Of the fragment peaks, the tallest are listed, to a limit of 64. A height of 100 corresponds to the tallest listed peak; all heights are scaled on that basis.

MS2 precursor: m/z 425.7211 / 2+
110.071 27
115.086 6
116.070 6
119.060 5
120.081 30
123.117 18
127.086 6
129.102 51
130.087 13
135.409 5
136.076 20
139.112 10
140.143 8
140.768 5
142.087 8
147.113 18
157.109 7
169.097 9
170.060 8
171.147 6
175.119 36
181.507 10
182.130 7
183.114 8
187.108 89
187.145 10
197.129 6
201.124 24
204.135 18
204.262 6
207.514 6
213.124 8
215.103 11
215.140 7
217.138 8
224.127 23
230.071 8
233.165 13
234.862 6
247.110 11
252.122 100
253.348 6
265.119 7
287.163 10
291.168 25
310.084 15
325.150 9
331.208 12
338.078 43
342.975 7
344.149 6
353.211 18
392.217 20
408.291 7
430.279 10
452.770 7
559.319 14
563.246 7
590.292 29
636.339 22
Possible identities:
* DVMLTSGK, 0.99
Elemental formula: C35H63N9O13S
Monoisotopic mass: 849.4266 Da
Error: +1.2 ppm
Share of listed intensity explained: 28%
Backbone bonds with an ion: 5 of 7
Stretches of unproven order: D1-V2, M3-L4
Fragment annotation: a2 at 187.11 | y1-H2O at 129.10 | y3 at 291.17 | y6 at 636.34 | y4 at 392.22 | y1 at 147.11 | y2 at 204.14 | y1-NH3 at 130.09 | b2 at 215.10

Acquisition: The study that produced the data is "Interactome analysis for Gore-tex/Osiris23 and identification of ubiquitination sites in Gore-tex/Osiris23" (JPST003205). Species: Drosophila melanogaster. The sample: strain: Schneider 2 (S2) cells; material: cultured cells; medium: Sf-900II serum-free medium. Protease for the digest: trypsin.